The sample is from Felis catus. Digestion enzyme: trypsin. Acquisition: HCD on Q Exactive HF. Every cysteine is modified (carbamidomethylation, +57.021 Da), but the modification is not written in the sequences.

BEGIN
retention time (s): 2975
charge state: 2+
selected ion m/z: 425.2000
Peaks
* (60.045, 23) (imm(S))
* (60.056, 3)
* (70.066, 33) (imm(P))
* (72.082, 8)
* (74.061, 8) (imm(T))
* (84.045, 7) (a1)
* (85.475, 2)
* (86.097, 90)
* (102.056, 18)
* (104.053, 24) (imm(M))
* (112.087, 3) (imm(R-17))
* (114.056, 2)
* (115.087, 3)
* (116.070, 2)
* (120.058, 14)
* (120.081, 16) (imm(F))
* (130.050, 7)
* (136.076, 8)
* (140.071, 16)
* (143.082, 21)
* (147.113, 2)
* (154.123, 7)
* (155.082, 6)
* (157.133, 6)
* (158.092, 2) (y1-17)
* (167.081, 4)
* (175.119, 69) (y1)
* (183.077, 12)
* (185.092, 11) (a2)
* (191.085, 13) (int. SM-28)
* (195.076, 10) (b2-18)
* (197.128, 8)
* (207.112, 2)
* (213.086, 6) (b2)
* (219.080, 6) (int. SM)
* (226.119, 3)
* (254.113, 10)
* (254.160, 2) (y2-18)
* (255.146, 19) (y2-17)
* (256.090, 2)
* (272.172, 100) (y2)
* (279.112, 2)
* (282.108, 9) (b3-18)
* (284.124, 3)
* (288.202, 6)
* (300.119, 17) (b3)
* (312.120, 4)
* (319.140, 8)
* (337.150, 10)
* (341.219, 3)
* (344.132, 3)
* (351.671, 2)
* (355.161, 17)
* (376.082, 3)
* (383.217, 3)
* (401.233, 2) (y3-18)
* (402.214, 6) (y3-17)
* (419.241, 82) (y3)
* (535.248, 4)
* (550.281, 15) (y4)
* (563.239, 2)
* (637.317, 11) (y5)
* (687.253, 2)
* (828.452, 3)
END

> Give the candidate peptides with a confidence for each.
[Gln->pyro-Glu]-QTSMFPR
Estimated confidence: very high

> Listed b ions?
b2 and b3.

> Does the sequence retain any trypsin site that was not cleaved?
No site was missed.

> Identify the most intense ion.
The signal at m/z 272.172 is annotated y2: the last 2 residues (PR), charge 1+.

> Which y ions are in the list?
y1, y2, y3, y4 and y5.